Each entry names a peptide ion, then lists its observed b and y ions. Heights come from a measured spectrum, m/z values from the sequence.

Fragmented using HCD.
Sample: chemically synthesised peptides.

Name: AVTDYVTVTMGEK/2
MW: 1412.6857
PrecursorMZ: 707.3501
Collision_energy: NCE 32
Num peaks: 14
147.113 180 y(1)
171.113 609 b(2)
272.160 140 b(3)
333.177 190 y(3)
387.187 120 b(4)
464.217 190 y(4)
550.251 110 b(5)
565.265 500 y(5)
664.333 260 y(6)
765.381 999 y(7)
864.450 749 y(8)
1027.513 450 y(9)
1142.540 270 y(10)
1243.588 509 y(11)

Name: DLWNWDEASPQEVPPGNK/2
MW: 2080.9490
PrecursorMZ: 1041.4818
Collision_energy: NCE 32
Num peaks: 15
229.118 20 b(2)
318.177 20 y(3)
415.230 110 y(4)
512.283 999 y(5)
529.241 40 b(4)
611.351 50 y(6)
715.320 30 b(5)
965.505 100 y(9)
1030.427 20 b(8)
1052.537 60 y(10)
1117.458 20 b(9)
1123.574 30 y(11)
1252.617 20 y(12)
1367.644 40 y(13)
1553.723 20 y(14)

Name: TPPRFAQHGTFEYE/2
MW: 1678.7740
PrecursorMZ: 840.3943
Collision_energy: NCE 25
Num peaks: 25
148.060 30 y(1)
199.108 40 b(2)
311.124 90 y(2)
440.166 30 y(3)
452.262 20 b(4)
468.246 20 b(8)^2+
496.757 40 b(9)^2+
547.281 150 b(10)^2+
587.235 20 y(4)
620.815 190 b(11)^2+
670.367 60 b(6)
685.336 999 b(12)^2+
741.344 100 y(12)^2+
745.304 60 y(6)
766.868 819 b(13)^2+
789.870 140 y(13)^2+
798.426 150 b(7)
882.363 120 y(7)
935.485 200 b(8)
992.506 50 b(9)
1093.554 50 b(10)
1228.527 20 y(10)
1240.622 30 b(11)
1369.665 30 b(12)
1481.681 40 y(12)

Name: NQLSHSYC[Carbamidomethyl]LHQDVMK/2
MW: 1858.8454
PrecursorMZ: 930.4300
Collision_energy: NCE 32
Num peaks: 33
147.113 130 y(1)
243.109 895 b(2)
278.153 208 y(2)
356.193 324 b(3)
377.222 169 y(3)
443.225 104 b(4)
492.249 221 y(4)
580.284 104 b(5)
620.307 195 y(5)
620.780 130 b(10)^2+
667.316 130 b(6)
684.809 117 b(11)^2+
709.321 156 y(11)^2+
742.323 999 b(12)^2+
752.837 182 y(12)^2+
757.366 298 y(6)
791.857 376 b(13)^2+
809.379 195 y(13)^2+
830.379 65 b(7)
857.377 156 b(14)^2+
870.450 117 y(7)
990.410 130 b(8)
1030.481 130 y(8)
1103.494 195 b(9)
1193.544 221 y(9)
1240.553 169 b(10)
1280.576 441 y(10)
1368.611 65 b(11)
1417.635 298 y(11)
1483.638 117 b(12)
1504.667 389 y(12)
1582.707 39 b(13)
1617.751 130 y(13)

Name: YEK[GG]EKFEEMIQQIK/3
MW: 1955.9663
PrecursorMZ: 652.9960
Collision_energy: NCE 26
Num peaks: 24
147.113 280 y(1)
260.197 80 y(2)
293.113 320 b(2)
388.255 100 y(3)
516.314 270 y(4)
534.753 170 b(7)^2+
535.251 220 b(3)
599.275 210 b(8)^2+
629.398 400 y(5)
664.294 70 b(4)
664.795 270 b(9)^2+
711.869 220 y(11)^2+
721.337 120 b(10)^2+
760.439 380 y(6)
785.366 90 b(11)^2+
792.389 80 b(5)
832.937 999 y(12)^2+
849.396 180 b(12)^2+
889.481 410 y(7)
897.459 400 y(13)^2+
905.938 80 b(13)^2+
1018.524 190 y(8)
1165.592 90 y(9)
1197.542 80 b(8)

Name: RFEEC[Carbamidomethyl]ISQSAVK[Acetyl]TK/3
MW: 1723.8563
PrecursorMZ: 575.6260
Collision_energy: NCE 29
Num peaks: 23
147.113 50 y(1)
248.160 100 y(2)
281.635 10 b(4)^2+
304.177 30 b(2)
361.650 120 b(5)^2+
402.235 10 y(7)^2+
418.192 40 b(6)^2+
418.266 280 y(3)
433.219 90 b(3)
445.751 10 y(8)^2+
461.708 250 b(7)^2+
517.334 340 y(4)
562.262 290 b(4)
569.253 70 b(9)^2+
588.372 350 y(5)
675.404 789 y(6)
722.293 999 b(5)
803.462 280 y(7)
835.377 450 b(6)
890.494 450 y(8)
922.409 180 b(7)
1003.578 30 y(9)
1050.467 70 b(8)

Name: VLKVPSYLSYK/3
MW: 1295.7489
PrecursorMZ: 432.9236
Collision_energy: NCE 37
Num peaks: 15
147.113 739 y(1)
213.160 120 b(2)
310.176 559 y(2)
341.255 549 b(3)
394.239 40 b(7)^2+
397.208 999 y(3)
429.224 130 y(7)^2+
440.323 519 b(4)
510.292 509 y(4)
624.408 50 b(6)
673.356 240 y(5)
760.388 200 y(6)
787.471 20 b(7)
857.440 649 y(7)
956.509 110 y(8)

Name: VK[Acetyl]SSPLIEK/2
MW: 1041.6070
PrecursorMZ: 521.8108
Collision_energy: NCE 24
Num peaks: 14
147.113 40 y(1)
270.181 549 b(2)
276.155 80 y(2)
357.213 80 b(3)
389.239 30 y(3)
444.245 20 b(4)
472.277 340 y(8)^2+
599.376 70 y(5)
654.382 20 b(6)
686.408 110 y(6)
767.466 20 b(7)
773.440 999 y(7)
896.509 10 b(8)
943.546 80 y(8)

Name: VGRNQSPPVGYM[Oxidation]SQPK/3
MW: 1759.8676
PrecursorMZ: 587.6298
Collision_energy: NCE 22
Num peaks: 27
244.166 60 y(2)
321.670 100 b(6)^2+
370.196 250 b(7)^2+
385.181 20 y(6)^2+
413.692 70 y(7)^2+
418.722 160 b(8)^2+
459.256 60 y(4)
468.257 330 b(9)^2+
496.767 90 b(10)^2+
511.752 30 y(9)^2+
555.300 50 b(5)
560.279 999 y(10)^2+
578.299 50 b(11)^2+
603.795 40 y(11)^2+
606.292 50 y(5)
642.332 509 b(6)
651.817 30 b(12)^2+
695.333 10 b(13)^2+
759.362 60 b(14)^2+
769.355 70 y(6)
826.376 390 y(7)
831.407 20 y(15)^2+
925.445 90 y(8)
935.506 40 b(9)
992.527 10 b(10)
1022.498 260 y(9)
1119.550 70 y(10)

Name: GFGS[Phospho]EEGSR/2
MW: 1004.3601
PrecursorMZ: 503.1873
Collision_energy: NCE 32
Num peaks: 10
175.119 210 y(1)
205.097 829 b(2)
262.119 150 b(3)
262.151 80 y(2)
319.172 839 y(3)
448.215 999 y(4)
474.677 140 y(8)^2+
577.258 480 y(5)
744.256 180 y(6)
801.277 330 y(7)

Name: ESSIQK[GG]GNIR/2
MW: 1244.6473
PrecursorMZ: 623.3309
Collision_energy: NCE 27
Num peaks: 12
175.119 260 y(1)
304.114 170 b(3)
417.198 130 b(4)
459.267 999 y(4)
471.778 160 y(7)^2+
515.294 280 y(8)^2+
558.810 280 y(9)^2+
701.405 749 y(5)
787.394 160 b(6)
829.464 999 y(6)
942.548 190 y(7)
1029.580 170 y(8)

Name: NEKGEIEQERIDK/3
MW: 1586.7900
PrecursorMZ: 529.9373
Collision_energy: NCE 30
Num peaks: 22
147.113 160 y(1)
262.140 70 y(2)
266.166 30 y(4)^2+
330.687 10 y(5)^2+
372.188 60 b(3)
375.224 20 y(3)
394.717 100 y(6)^2+
429.209 20 b(4)
459.238 130 y(7)^2+
515.780 290 y(8)^2+
531.325 60 y(4)
558.252 20 b(5)
580.301 70 y(9)^2+
608.812 999 y(10)^2+
660.367 110 y(5)
671.336 20 b(6)
672.859 20 y(11)^2+
721.350 40 b(12)^2+
737.381 60 y(12)^2+
788.426 160 y(6)
917.469 100 y(7)
1030.553 30 y(8)

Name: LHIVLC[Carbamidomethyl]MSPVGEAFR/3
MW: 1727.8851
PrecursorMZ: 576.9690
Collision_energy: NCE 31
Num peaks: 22
175.119 70 y(1)
251.150 180 b(2)
288.697 20 b(5)^2+
322.187 20 y(2)
364.234 140 b(3)
368.712 90 b(6)^2+
388.208 330 y(7)^2+
393.224 60 y(3)
431.725 60 y(8)^2+
463.303 170 b(4)
477.749 50 b(8)^2+
522.267 50 y(4)
579.289 649 y(5)
604.320 20 b(11)^2+
668.841 80 b(12)^2+
678.357 200 y(6)
736.417 360 b(6)
775.410 999 y(7)
862.442 180 y(8)
867.458 130 b(7)
954.490 100 b(8)
993.482 20 y(9)

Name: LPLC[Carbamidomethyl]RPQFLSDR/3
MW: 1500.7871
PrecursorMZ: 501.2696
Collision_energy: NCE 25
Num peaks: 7
175.119 54 y(1)
211.144 135 b(2)
490.262 108 y(4)
509.775 54 y(8)^2+
589.790 432 y(9)^2+
646.332 837 y(10)^2+
694.859 999 y(11)^2+